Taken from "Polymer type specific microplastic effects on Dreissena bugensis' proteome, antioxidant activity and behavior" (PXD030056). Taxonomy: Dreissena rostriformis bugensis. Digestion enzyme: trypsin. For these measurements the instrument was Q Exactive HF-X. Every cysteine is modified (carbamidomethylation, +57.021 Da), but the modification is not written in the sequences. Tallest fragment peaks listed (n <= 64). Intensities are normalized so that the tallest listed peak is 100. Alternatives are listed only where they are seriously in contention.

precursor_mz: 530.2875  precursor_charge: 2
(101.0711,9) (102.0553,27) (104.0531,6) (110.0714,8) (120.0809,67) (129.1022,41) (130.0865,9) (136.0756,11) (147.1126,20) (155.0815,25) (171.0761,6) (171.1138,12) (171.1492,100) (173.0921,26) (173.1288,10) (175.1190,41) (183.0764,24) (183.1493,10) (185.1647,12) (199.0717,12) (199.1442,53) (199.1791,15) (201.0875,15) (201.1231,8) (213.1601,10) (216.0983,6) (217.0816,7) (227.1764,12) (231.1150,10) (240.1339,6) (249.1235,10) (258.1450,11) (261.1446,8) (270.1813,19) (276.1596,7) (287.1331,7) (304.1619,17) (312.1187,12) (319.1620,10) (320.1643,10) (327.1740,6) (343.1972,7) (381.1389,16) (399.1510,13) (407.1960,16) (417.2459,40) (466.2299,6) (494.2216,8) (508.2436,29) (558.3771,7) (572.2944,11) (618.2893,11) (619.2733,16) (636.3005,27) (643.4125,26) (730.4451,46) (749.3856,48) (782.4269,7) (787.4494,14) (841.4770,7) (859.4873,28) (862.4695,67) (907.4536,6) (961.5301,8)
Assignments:
102.0553	a1
173.0921	a2
175.1190	y1
183.0764	b2-18
201.0875	b2
287.1331	y2-17
304.1619	y2
312.1187	b3-18
399.1510	b4-18
417.2459	y3
643.4125	y5
730.4451	y6
841.4770	y7-18
859.4873	y7
Suggested sequence: EAESILLER (99%)
Theoretical neutral mass: 1058.5608 Da; Precursor error: -0.3 ppm; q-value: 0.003; Protein match: Growth factor receptor-bound protein 2 (DPMN_030915, A0A9D4RHJ1); Residues: 69-77; Neutral mass: 1058.560 Da; Peptide ends: one end was not made by the enzyme; Residues the ladder does not order: E1-A2